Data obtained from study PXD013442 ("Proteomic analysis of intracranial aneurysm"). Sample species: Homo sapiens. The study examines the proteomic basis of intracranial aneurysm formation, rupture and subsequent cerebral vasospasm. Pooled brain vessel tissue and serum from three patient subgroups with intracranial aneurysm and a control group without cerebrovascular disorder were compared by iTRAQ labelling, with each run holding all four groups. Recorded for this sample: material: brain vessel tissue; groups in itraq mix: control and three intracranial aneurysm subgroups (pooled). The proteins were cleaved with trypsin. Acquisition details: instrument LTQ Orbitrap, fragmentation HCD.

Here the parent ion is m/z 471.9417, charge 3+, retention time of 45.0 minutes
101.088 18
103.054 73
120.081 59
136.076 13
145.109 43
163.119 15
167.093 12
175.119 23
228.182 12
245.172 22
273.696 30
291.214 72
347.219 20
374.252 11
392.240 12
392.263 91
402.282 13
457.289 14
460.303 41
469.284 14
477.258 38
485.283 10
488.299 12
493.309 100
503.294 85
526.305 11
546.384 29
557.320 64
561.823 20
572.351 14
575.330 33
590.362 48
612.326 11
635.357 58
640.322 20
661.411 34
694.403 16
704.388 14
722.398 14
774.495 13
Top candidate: (+144.10)-FANYIDK(+144.10)VR (99%)
Modified residues: an iTRAQ 4-plex tag on the N-terminus and an iTRAQ 4-plex tag on K7
Chemical formula: C60[13C]6H104N16[15N]2O16
Share of listed intensity explained: 29%
Source protein: Vimentin (VIM, P08670)
Position in protein: 114-122
Measured neutral mass: 1412.803 Da
Residues the ladder does not order: K7-V8
Peaks accounted for:
m/z 120.081: imm(F)
m/z 136.076: imm(Y)
m/z 145.109: whole tag
m/z 175.119: y1
m/z 273.696: y3²⁺
m/z 469.284: y6²⁺
m/z 477.258: b3
m/z 526.305: y7²⁺
m/z 546.384: y3
m/z 561.823: y8²⁺
m/z 612.326: a4
m/z 640.322: b4
m/z 661.411: y4
m/z 774.495: y5